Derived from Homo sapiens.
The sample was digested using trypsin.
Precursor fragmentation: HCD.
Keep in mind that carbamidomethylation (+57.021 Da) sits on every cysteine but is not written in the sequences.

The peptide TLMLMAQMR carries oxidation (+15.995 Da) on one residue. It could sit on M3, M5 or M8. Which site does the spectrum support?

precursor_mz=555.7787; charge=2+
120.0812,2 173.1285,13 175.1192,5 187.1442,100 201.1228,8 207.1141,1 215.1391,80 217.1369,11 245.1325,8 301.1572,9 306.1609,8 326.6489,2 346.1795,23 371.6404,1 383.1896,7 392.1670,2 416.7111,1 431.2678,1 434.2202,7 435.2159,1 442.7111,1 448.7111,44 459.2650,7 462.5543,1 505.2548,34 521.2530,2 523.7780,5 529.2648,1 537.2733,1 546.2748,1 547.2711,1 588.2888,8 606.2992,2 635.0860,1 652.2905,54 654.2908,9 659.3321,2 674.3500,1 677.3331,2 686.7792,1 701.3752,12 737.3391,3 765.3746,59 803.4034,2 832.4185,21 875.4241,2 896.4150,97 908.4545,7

Evidence: b3 at 346.1795, y5 at 652.2905 and y6 at 765.3746. Fits M5. Does not fit M3. The site that agrees with y2 at 306.1609, y3 at 434.2202 and b5 at 606.2992 is M5 and not M8. Site: M5. Peptide: TLMLM[+15.9949]AQMR.

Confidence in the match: 0.99
Ions assigned:
- y1, 175.12
- a2, 187.14
- b2, 215.14
- internal LM-CO, 217.14
- internal LM, 245.13
- y2, 306.16
- y5^2+, 326.65
- b3, 346.18
- y6^2+, 383.19
- internal MLM[+15.9949], 392.17
- y7-CH4SO^2+, 416.71
- a4, 431.27
- y3, 434.22
- y7^2+, 448.71
- b4, 459.27
- y4, 505.25
- p-CH4SO^2+, 523.78
- b5-H2O, 588.29
- b5, 606.30
- y5, 652.29
- b6-H2O, 659.33
- b6, 677.33
- y6-CH4SO, 701.38
- y6, 765.37
- y7-CH4SO, 832.42
- y7, 896.42